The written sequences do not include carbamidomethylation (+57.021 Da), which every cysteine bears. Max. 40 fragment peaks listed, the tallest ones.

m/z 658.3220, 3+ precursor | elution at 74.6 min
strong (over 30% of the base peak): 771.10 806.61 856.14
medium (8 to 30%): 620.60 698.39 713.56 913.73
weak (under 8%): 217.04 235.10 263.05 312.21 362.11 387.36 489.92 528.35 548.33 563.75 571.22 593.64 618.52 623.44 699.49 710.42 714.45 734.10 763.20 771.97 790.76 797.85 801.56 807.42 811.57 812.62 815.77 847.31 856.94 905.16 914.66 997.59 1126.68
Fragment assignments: y2+ 312.21, y4+ 528.35, y6+ 698.39, y7+ 811.57, y8+ 997.59, y10++ 620.60, y11++ 713.56, y12++ 771.10, y13++ 806.61, y14++ 856.14, y14+++ 571.22, y15++ 913.73, b2+ 263.05, b3+ 362.11, a2+ 235.10, y6+ iso1 699.49
Peptide call: FDVADWLEWLGLSEHR, probability 0.99
Modifications: none | Backbone bonds with an ion: 11 of 15 | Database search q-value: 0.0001 | Neutral mass: 1971.944 Da | Residues the ladder does not order: L7-E8, G11-L12, S13-E14, H15-R16

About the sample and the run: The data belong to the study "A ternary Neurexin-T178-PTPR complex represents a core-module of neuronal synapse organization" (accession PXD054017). Organisms in this study: Mus musculus and Rattus norvegicus. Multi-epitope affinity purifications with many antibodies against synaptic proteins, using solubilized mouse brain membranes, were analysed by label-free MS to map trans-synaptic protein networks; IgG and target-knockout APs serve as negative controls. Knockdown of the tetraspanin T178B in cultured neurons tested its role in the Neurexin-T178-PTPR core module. Experimental condition: material: brain membrane fraction; genotype: NRX3 knockout; treatment: affinity purification with anti-NRX3; method: Orbitrap Elite, CID top10. Proteolysis: trypsin. Fragmentation technique: CID. Fragment m/z values are accurate only to about 0.5.